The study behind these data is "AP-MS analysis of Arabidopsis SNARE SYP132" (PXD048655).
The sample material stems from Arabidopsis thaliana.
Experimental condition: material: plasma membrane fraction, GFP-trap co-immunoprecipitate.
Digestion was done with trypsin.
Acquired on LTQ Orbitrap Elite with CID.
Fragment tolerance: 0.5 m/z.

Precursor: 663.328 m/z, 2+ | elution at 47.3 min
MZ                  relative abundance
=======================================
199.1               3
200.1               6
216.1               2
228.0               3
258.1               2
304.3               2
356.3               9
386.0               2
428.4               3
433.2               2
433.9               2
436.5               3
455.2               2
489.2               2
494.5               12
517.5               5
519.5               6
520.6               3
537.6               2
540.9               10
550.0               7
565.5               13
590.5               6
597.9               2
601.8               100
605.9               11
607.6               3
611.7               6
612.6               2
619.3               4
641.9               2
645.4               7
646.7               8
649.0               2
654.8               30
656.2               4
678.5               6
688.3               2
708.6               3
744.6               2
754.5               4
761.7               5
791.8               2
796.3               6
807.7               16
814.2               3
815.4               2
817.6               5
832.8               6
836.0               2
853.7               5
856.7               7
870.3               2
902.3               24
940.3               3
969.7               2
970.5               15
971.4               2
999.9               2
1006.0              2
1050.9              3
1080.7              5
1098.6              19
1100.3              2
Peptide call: NIQYELAW[Trp->Kynurenin]ER
Probability: 0.90
Close rivals: none in contention
Modified residues: oxidation to kynurenine on W8; Molecular formula: C59H88N16O19; Theoretical neutral mass: 1324.6412 Da; Share of listed intensity explained: 34%; Stretches of unproven order: N1-I2, E9-R10
Peak assignments: y2 (304.3), y3 (494.5), y4 (565.5), y5 (678.5), y6 (807.7), y7 (970.5), y8 (1098.6), b3 (356.3), b4 (519.5), b6 (761.7), y8-H2O (1080.7), y8-H2O++ (540.9), b6-NH3 (744.6), precursor-H2O++ (654.8), y7 13C (971.4)